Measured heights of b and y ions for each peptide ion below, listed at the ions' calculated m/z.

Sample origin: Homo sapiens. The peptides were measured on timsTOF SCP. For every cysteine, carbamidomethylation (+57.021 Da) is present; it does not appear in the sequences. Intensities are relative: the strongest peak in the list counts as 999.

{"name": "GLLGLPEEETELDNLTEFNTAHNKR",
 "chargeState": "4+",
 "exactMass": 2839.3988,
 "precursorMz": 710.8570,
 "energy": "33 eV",
 "msms": {"284.20": [514, "b3"], "341.22": [854, "b4"], "417.26": [811, "y3"], "454.30": [680, "b5"], "494.26": [724, "y8^2"], "551.36": [659, "b6"], "558.78": [673, "y9^2"], "609.30": [999, "y10^2"], "625.35": [608, "y5"], "680.40": [485, "b7"], "722.87": [521, "y12^2"], "780.38": [948, "y13^2"], "836.92": [760, "y14^2"], "1016.49": [492, "y17^2"], "1194.06": [753, "y20^2"]}}

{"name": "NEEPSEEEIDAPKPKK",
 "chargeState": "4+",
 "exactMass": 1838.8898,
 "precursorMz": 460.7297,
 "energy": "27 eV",
 "msms": {"244.09": [100, "b2"], "299.21": [433, "y5^2"], "334.73": [582, "y6^2"], "372.26": [815, "y3"], "373.14": [822, "b3"], "392.24": [718, "y7^2"], "448.78": [433, "y8^2"], "470.19": [782, "b4"], "500.36": [325, "y4"], "513.30": [694, "y9^2"], "557.22": [297, "b5"], "577.82": [389, "y10^2"], "597.41": [907, "y5"], "642.35": [40, "y11^2"], "668.45": [862, "y6"], "686.26": [128, "b6"], "783.47": [999, "y7"], "815.31": [225, "b7"], "896.56": [201, "y8"], "1025.60": [80, "y9"]}}

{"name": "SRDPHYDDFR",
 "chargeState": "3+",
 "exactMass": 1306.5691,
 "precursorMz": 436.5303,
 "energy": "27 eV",
 "msms": {"244.14": [532, "b2"], "322.19": [820, "y2"], "359.17": [894, "b3"], "426.69": [439, "y6^2"], "436.19": [966, "b7^2"], "437.21": [370, "y3"], "456.22": [406, "b4"], "475.21": [390, "y7^2"], "493.70": [455, "b8^2"], "552.24": [276, "y4"], "593.28": [325, "b5"], "715.30": [999, "y5"], "852.36": [227, "y6"]}}

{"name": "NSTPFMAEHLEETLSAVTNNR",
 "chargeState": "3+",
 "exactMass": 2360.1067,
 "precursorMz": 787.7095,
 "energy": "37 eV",
 "msms": {"303.13": [592, "b3"], "403.20": [836, "y3"], "504.25": [644, "y4"], "547.25": [770, "b5"], "603.32": [614, "y5"], "674.36": [651, "y6"], "678.29": [621, "b6"], "742.38": [511, "y13^2"], "761.39": [496, "y7"], "874.47": [370, "y8"], "907.94": [918, "y16^2"], "929.44": [200, "b17^2"], "975.52": [466, "y9"], "1030.00": [843, "y18^2"], "1080.52": [999, "y19^2"], "1104.56": [400, "y10"], "1233.61": [377, "y11"]}}

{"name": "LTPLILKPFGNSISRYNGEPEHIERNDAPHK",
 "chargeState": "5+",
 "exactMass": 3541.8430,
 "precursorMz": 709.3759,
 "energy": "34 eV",
 "msms": {"381.22": [336, "y3"], "425.28": [999, "b4"], "452.26": [617, "y4"], "538.36": [999, "b5"], "608.81": [421, "y10^2"], "721.86": [695, "y12^2"], "814.89": [913, "y14^2"]}}

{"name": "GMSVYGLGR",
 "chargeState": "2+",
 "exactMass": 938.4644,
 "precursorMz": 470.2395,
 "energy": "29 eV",
 "msms": {"232.14": [147, "y2"], "276.10": [137, "b3"], "345.22": [100, "y3"], "375.17": [105, "b4"], "402.25": [513, "y4"], "565.31": [999, "y5"], "664.38": [235, "y6"], "751.41": [227, "y7"]}}

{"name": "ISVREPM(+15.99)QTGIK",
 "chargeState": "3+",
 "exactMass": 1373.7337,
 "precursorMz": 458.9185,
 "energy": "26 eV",
 "msms": {"260.20": [93, "y2"], "317.22": [151, "y3"], "395.71": [85, "y7^2"], "418.27": [107, "y4"], "456.29": [98, "b4"], "460.23": [126, "y8^2"], "479.24": [97, "b8^2"], "529.77": [131, "b9^2"], "538.28": [195, "y9^2"], "546.32": [127, "y5"], "558.28": [56, "b10^2"], "585.34": [95, "b5"], "587.82": [357, "y10^2"], "631.33": [999, "y11^2"], "693.36": [41, "y6"], "790.41": [47, "y7"], "829.42": [53, "b7"], "919.46": [22, "y8"], "1058.53": [76, "b9"], "1075.56": [51, "y9"], "1115.55": [62, "b10"]}}

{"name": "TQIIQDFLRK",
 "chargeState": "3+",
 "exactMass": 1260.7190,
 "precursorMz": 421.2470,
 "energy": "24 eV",
 "msms": {"230.11": [999, "b2"], "343.20": [621, "b3"], "456.28": [613, "b4"], "460.27": [722, "y7^2"], "516.81": [798, "y8^2"], "563.37": [386, "y4"], "678.39": [520, "y5"], "806.45": [520, "y6"]}}